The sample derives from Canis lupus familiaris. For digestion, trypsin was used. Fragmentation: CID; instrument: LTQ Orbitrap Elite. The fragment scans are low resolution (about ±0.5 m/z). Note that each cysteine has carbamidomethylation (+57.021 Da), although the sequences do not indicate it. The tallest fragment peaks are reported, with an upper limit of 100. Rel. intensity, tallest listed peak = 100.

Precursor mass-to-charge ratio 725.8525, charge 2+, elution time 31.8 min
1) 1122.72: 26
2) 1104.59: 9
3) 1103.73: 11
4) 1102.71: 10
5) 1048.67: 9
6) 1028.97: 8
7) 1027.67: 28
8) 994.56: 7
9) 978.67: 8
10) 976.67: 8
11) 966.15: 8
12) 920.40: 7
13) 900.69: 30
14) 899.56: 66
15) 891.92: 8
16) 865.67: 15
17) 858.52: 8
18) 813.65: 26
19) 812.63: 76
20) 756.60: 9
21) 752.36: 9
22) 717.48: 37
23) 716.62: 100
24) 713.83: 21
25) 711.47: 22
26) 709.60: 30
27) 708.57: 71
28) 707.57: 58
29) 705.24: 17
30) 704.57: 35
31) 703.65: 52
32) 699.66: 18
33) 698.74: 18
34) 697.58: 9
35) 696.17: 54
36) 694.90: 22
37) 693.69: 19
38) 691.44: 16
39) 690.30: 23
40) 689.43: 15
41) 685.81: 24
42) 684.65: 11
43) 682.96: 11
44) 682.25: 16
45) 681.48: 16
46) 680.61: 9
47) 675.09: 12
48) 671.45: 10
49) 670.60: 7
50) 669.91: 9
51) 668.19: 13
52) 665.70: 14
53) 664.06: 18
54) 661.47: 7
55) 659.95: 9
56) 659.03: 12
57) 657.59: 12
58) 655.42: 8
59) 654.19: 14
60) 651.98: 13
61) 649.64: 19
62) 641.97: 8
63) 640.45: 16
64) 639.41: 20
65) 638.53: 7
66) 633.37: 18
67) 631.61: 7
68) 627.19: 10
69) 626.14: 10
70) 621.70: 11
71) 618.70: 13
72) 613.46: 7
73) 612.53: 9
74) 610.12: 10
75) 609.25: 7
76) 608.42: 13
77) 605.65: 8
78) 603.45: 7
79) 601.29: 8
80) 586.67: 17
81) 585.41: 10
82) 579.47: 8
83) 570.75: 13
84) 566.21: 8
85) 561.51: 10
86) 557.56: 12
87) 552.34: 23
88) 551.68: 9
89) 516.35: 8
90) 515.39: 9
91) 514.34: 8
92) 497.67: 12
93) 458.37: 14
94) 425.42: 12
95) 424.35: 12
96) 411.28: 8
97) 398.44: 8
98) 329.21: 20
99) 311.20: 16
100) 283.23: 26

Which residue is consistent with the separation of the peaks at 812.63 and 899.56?
For a gap of 86.93, the match is serine (S), with residue mass 87.03.

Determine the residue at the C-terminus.
Arginine, R.

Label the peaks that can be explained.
{"y3": 329.21, "y4": 458.37, "y7": 812.63, "y8": 899.56, "y9": 1027.67, "b2": 311.20, "b3": 424.35, "b4": 552.34, "b5": 639.41, "b7": 865.67, "b8-NH3": 976.67, "a2": 283.23, "b9 or y10-H2O": 1122.72, "prec-H2O²⁺": 716.62, "y7 M+1": 813.65, "y8 M+1": 900.69}

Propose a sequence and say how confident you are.
- FYLQSPEQEPGR	secure, 99%

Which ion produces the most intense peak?
mz=716.62; ion=prec-H2O²⁺; description=the whole peptide after loss of water